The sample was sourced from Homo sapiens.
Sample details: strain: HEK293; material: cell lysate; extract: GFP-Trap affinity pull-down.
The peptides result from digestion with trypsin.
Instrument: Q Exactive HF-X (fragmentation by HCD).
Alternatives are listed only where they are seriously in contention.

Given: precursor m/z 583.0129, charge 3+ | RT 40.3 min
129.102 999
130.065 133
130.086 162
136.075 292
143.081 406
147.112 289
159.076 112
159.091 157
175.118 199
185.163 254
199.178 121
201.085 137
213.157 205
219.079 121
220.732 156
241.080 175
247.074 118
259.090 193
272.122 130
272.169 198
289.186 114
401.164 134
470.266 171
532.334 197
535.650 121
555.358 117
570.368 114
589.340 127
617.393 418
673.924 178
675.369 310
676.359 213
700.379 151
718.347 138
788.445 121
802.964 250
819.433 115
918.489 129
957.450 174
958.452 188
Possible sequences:
- AAEEIGIKATHIKLPR | 0.90
Intensity explained: 28%
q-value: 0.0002
Species: Homo sapiens
Observed mass: 1746.017 Da
Order not shown by the fragments: G6-I7, K8-L14
Peaks accounted for: b2 143.081 | y1 175.118 | b3 272.122 | y2 272.169 | b4 401.164 | y9++ 532.334 | y14+++ 535.650 | y11++ 617.393 | y12++ 673.924 | y14++ 802.964